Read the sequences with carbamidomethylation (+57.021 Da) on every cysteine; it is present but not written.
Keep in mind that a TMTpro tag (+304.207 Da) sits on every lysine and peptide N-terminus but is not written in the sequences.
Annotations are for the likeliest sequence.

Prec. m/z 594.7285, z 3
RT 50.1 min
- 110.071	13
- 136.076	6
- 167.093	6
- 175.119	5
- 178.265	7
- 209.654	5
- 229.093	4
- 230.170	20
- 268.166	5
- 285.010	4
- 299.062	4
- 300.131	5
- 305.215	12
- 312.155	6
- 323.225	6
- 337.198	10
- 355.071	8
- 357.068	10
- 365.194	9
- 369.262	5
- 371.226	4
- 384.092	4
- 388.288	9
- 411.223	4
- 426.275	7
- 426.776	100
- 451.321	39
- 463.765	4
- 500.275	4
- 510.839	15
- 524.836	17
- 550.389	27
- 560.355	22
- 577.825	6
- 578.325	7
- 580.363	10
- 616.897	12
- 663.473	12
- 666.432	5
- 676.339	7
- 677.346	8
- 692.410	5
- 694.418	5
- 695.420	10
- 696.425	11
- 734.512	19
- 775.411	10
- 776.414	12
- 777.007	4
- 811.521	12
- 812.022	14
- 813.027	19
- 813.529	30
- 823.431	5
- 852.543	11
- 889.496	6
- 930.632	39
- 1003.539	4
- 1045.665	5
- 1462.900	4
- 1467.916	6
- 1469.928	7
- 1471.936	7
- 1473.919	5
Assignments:
m/z 426.78: b2++
m/z 930.63: y6+
m/z 451.32: y1+
m/z 550.39: y2+
m/z 560.36: b5++
m/z 734.51: y4+
m/z 524.84: b4++
m/z 663.47: y3+
m/z 305.22: whole tag
m/z 616.90: b6++
m/z 852.54: b2+
m/z 312.16: int. DPV
m/z 268.17: int. PVA
m/z 1045.67: y7+
m/z 369.26: b1++
m/z 666.43: b7++
Proposed peptides: {"KDPVAIVK": 0.99}
Monoisotopic mass: 1781.1596 Da | Precursor mass error: +2.3 ppm | Taxon: Mus musculus | Residues whose order the peaks leave open: P3-V4

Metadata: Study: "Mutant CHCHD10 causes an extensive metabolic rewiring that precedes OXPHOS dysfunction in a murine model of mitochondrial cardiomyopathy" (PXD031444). Species: Mus musculus. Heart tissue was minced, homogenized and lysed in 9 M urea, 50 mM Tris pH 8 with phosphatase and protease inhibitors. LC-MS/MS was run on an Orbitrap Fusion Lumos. Conditions of this sample: material: heart. Proteolysis was carried out with trypsin. Note that the data were acquired on Orbitrap Fusion Lumos with HCD fragmentation.